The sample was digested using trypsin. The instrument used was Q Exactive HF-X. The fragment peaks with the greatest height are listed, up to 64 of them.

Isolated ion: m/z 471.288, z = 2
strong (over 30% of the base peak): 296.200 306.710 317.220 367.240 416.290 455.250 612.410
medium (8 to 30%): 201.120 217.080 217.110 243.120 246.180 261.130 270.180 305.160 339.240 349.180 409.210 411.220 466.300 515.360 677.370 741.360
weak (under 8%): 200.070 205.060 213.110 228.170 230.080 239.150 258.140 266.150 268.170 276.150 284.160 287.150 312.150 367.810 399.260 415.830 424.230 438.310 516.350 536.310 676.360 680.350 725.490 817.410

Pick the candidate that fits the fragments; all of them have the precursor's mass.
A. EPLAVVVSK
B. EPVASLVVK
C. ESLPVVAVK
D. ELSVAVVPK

Answer: C (ESLPVVAVK). Matching b and y ions: 1 for A, 1 for B, 8 for C and 2 for D.

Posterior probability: 0.99
Peak identities: y2 = 246.180 | y3 = 317.220 | y4 = 416.290 | y5 = 515.360 | y6 = 612.410 | y6^2 = 306.710 | y7 = 725.490 | b2 = 217.080 | y2-H2O = 228.170 | y4-NH3 = 399.260 | b3-H2O = 312.150 | b4-H2O = 409.210 | internal VVA = 270.180 | internal PVV = 296.200